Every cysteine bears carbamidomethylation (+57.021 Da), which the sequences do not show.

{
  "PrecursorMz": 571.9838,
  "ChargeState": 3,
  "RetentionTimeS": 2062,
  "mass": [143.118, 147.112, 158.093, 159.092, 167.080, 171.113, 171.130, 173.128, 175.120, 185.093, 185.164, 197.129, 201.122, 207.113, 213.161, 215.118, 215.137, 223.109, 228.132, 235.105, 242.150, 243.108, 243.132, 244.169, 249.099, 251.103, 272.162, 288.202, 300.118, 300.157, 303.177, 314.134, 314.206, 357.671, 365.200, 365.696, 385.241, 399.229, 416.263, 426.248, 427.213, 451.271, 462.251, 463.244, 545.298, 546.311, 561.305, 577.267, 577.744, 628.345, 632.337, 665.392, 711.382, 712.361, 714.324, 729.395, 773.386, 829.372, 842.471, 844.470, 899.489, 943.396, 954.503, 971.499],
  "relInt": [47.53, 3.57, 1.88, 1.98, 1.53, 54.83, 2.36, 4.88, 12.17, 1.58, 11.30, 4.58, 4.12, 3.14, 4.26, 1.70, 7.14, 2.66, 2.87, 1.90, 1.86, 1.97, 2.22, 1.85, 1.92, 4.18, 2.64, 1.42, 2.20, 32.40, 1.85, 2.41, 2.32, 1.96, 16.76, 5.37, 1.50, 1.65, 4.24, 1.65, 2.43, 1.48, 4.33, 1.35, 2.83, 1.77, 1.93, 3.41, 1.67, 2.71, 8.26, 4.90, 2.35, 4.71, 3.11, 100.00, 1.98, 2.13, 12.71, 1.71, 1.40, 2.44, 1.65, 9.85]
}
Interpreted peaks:
| m/z | ion |
|---|---|
| 143.118 | a2 |
| 158.093 | y1-NH3 |
| 171.113 | b2 |
| 175.120 | y1 |
| 197.129 | internal PV |
| 228.132 | b3 |
| 242.150 | internal LGA |
| 288.202 | y2 |
| 365.200 | b4 |
| 462.251 | b5 |
| 711.382 | b8-H2O |
| 729.395 | b8 |
Rank 1: LGGHPGPLGAEPPVFLR, speculative; else TKSLEPIDALTEQLR, speculative
More than one peptide fits the precursor and some of the fragments.
Precursor neutral mass: 1712.930 Da
Looks chimeric with: GLELPSEIQR, 2+, precursor 571.31. Ions: b3 300.157, y2 303.177, y3 416.263, y5 632.337, y7 842.471

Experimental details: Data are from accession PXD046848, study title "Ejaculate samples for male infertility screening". Sample species: Homo sapiens. Recorded for this sample: material: spermatozoa; clinical group: healthy normozoospermic fertile. The proteins were cleaved with trypsin. Recorded on Q Exactive HF.